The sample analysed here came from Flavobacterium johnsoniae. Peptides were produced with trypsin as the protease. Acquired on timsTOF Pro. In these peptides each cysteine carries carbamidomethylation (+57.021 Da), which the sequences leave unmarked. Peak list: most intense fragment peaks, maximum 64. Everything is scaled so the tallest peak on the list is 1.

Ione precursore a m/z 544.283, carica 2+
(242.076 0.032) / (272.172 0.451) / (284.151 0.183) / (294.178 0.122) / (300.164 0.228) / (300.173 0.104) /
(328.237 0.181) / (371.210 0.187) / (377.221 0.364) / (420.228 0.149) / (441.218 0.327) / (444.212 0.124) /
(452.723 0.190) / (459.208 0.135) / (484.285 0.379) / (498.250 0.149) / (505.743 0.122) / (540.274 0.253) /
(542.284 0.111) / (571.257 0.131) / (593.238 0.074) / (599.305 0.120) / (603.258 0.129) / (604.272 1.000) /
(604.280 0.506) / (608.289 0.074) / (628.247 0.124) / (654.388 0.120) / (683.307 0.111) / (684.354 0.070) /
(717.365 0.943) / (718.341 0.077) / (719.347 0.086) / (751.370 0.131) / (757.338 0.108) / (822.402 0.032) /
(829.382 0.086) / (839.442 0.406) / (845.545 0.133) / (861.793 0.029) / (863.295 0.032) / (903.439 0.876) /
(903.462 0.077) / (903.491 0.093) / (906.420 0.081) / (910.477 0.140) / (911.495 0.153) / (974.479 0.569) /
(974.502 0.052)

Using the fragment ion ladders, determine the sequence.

Precursor record: m/z 544.283 | charge 2+ | neutral mass 1086.551 Da.

y-ion series, C-terminus onward, starting at 19.018 (water plus a proton):
y2 294.178: +275.160 = a gap, perhaps F + K
y3 441.218: +147.040 = M(+15.99)
y4 604.280: +163.062 = Y
y5 717.365: +113.085 = L/I
y6 903.439: +186.074 = W
y7 974.479: +71.040 = A
From the final y ion to the whole peptide (MH+): 113.08 = L/I

From a start of one proton (1.007), the b ions read from the N-terminal end:
b? 371.210: +370.203 = an unassigned stretch
b? 484.285: +113.075 = L/I

These steps get as far as LAWLYM(ox)<gap 275.160>, leaving the gaps open. L is written for L/I.

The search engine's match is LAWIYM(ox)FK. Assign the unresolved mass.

275.160 = FK (calculated 275.163)
Calculated mass 1086.557 Da; observed 1086.551 Da.

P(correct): 99%
Fragment ions:
mz,ion
294.18,y2
441.22,y3
604.28,y4
717.37,y5
903.44,y6
974.48,y7
371.21,b3
484.29,b4
839.44,y6-64
910.48,y7-64
571.26,int(IYM(ox)F)